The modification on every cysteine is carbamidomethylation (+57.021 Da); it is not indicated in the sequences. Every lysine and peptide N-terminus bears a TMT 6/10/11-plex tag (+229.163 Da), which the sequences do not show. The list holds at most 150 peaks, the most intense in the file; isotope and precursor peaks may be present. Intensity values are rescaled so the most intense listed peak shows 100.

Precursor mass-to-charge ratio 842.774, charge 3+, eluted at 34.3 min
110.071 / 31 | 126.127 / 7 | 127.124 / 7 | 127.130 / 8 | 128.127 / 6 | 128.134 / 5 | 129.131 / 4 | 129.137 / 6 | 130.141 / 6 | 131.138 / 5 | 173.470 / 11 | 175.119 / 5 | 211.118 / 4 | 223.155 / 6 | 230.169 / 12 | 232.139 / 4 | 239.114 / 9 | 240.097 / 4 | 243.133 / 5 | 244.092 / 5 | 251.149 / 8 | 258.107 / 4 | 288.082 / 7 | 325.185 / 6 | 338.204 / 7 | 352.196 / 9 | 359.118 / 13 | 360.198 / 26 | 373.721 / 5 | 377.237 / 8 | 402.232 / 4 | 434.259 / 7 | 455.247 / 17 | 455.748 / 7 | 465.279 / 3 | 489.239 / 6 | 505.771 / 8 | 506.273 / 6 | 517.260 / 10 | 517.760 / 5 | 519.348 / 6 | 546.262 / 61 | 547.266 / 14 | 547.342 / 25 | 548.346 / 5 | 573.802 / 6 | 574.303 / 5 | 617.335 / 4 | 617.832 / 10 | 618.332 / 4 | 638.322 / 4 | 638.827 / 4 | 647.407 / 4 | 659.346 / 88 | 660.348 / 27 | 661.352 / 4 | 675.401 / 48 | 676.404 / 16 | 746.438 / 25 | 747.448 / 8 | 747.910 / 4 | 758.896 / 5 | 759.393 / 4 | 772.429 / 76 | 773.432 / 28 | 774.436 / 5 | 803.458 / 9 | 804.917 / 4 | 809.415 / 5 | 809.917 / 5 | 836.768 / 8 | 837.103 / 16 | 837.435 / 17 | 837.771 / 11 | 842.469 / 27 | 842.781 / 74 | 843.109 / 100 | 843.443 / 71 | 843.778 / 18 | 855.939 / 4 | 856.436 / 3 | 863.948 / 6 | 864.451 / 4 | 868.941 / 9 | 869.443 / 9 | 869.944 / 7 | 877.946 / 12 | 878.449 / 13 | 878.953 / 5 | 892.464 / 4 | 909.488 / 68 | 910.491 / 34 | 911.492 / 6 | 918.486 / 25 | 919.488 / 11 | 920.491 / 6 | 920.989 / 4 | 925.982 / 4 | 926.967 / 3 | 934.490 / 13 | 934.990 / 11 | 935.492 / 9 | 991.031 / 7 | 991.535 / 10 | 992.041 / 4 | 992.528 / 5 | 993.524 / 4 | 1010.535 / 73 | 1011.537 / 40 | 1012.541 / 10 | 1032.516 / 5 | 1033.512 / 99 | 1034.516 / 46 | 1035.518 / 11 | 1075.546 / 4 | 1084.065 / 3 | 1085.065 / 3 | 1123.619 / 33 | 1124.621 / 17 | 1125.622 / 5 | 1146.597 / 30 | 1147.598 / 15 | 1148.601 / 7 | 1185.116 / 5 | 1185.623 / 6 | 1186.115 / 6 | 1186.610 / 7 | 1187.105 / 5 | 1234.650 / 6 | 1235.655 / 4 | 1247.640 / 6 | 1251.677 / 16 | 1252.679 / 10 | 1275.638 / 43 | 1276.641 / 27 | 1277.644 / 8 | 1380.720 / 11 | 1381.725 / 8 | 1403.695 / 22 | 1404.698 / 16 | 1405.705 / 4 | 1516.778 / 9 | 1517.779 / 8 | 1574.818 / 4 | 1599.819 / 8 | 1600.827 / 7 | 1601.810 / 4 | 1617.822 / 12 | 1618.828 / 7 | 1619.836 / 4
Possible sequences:
- FGLQAGDDLEQLTHLLGEGAGR - almost certain, 99%
Mods: only the fixed ones
Intensity explained: 79%
Bond coverage: 20 of 21
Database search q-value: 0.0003
Species: Chaetomium thermophilum
Annotated peaks: imm H 110.071, reporter ion 126.127, reporter ion 127.124, reporter ion 127.130, reporter ion 128.127, reporter ion 128.134, reporter ion 129.131, reporter ion 129.137, reporter ion 130.141, reporter ion 131.138, y1 175.119, internal TH-CO 211.118, internal HL-CO 223.155, whole tag 230.169, y2 232.139, internal TH 239.114, internal EQ-H2O 240.097, internal LE 243.133, internal AGD 244.092, internal HL 251.149, internal EQ 258.107, internal GDD 288.082, internal LTH 352.196, internal AGDD 359.118, y4 360.198, b1 377.237, b2 434.259, y9 2+ 455.247, y9 2+ M+1 455.748, internal LTHL 465.279, y5 489.239, y10 2+ 505.771, y10 2+ M+1 506.273, a3 519.348, y6 546.262, y6 M+1 547.266, b3 547.342, b3 M+1 548.346, y12-H2O 2+ 617.335, y12-NH3 2+ 617.832, y12-NH3 2+ M+1 618.332, a4 647.407, y7 659.346, y7 M+1 660.348, y7 M+2 661.352, b4 675.401, b4 M+1 676.404, b5 746.438, b5 M+1 747.448, y8 772.429, y8 M+1 773.432, y8 M+2 774.436, b6 803.458, y15 2+ 804.917, precursor-H2O 3+ 836.768, precursor-NH3 3+ 837.103, precursor-NH3 3+ M+1 837.435, precursor-NH3 3+ M+2 837.771, b14-H2O 2+ 868.941, b14-H2O 2+ M+1 869.443, b14-H2O 2+ M+2 869.944, b14 2+ 877.946, b14 2+ M+1 878.449, b14 2+ M+2 878.953, y9-NH3 892.464, y9 909.488, y9 M+1 910.491, y9 M+2 911.492, b7 918.486, b7 M+1 919.488, b7 M+2 920.491, b15-NH3 2+ 925.982, b15 2+ 934.490, b15 2+ M+1 934.990, b15 2+ M+2 935.492, b16 2+ 991.031, b16 2+ M+1 991.535, b16 2+ M+2 992.041, y10 1010.535, y10 M+1 1011.537, y10 M+2 1012.541, b8 1033.512, b8 M+1 1034.516, b8 M+2 1035.518, y21 2+ 1075.546, b18 2+ 1084.065, y11 1123.619, y11 M+1 1124.621, y11 M+2 1125.622, b9 1146.597, b9 M+1 1147.598, b9 M+2 1148.601, y12-NH3 1234.650, y12-NH3 M+1 1235.655, a10 1247.640, y12 1251.677, y12 M+1 1252.679, b10 1275.638, b10 M+1 1276.641, b10 M+2 1277.644, y13 1380.720, y13 M+1 1381.725, b11 1403.695, b11 M+1 1404.698, b11 M+2 1405.705, b12 1516.778, b12 M+1 1517.779, b13-H2O 1599.819, b13-H2O M+1 1600.827, b13 1617.822, b13 M+1 1618.828, b13 M+2 1619.836

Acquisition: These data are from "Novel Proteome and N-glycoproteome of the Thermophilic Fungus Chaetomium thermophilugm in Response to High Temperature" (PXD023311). Origin (species): Thermochaetoides thermophila. Sample details: strain: CGMCC 3.17990; material: mycelium; medium: CCM medium; time: 3 days growth; temperature: 30, 50 and 55 °C mixed in one TMT set; fraction: 1. Protease: trypsin. The spectra come from Q Exactive Plus, and fragmentation was by HCD.